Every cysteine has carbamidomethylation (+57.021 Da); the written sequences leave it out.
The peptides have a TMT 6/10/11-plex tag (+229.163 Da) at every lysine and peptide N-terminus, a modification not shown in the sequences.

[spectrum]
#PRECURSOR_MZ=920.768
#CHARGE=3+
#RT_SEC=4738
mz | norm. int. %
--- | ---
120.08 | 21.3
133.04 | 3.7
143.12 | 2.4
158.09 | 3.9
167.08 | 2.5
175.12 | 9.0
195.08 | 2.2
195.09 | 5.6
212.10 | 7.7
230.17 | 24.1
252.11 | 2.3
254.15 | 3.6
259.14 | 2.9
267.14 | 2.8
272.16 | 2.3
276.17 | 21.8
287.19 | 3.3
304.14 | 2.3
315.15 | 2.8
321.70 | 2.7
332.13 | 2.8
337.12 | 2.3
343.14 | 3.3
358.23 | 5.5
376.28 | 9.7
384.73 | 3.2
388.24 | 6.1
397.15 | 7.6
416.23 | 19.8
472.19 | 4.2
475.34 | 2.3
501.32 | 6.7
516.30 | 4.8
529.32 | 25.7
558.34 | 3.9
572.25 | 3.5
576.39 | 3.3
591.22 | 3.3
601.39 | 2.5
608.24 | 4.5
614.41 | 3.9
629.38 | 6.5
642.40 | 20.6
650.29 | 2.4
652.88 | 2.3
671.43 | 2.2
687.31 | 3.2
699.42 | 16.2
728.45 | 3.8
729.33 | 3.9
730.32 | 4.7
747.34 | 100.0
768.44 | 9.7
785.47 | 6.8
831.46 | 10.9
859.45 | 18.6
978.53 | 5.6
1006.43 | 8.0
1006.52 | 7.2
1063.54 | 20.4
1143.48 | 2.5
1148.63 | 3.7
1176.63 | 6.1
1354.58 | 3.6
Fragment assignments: Imm-F at 120.08, Imm-C(cam) at 133.04, y1-NH3 at 158.09, y1 at 175.12, HG internal at 195.09, PN internal at 212.10, tag ion at 230.17, NH internal at 252.11, GLT-H2O internal at 254.15, y2-NH3 at 259.14, GLT internal at 272.16, y2 at 276.17, b1 at 287.19, PGGM internal at 343.14, a2 at 388.24, HGSD internal at 397.15, b2 at 416.23, PGGME internal at 472.19, a3 at 501.32, b3 at 529.32, y11^2 at 572.25, PNHGSD internal at 608.24, a4 at 614.41, b4 at 642.40, y6 at 650.29, a5 at 671.43, b5 at 699.42, y7-H2O at 729.33, y7-NH3 at 730.32, y7 at 747.34, a6 at 831.46, b6 at 859.45, a7 at 978.53, y10 at 1006.43, b7 at 1006.52, b8 at 1063.54, y11 at 1143.48, a9 at 1148.63, b9 at 1176.63, y13 at 1354.58
Candidate: GELLGCFGLTEPNHGSDPGGMETR
Probability: 99%
Monoisotopic mass: 2759.2846 Da
Intensity explained: 82%
Bond coverage: 16 of 23
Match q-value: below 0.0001
Taxon: Mus musculus
Observed mass: 2759.282 Da
Order taken from the database: T10-E11, P12-N13, G15-D17, G19-E22

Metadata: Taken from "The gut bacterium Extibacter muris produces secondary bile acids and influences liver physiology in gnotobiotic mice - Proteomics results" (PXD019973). The sample was prepared from Mus musculus. Conditions of this sample: material: liver. The peptides come from proteins digested with trypsin. Instrument used: Q Exactive HF.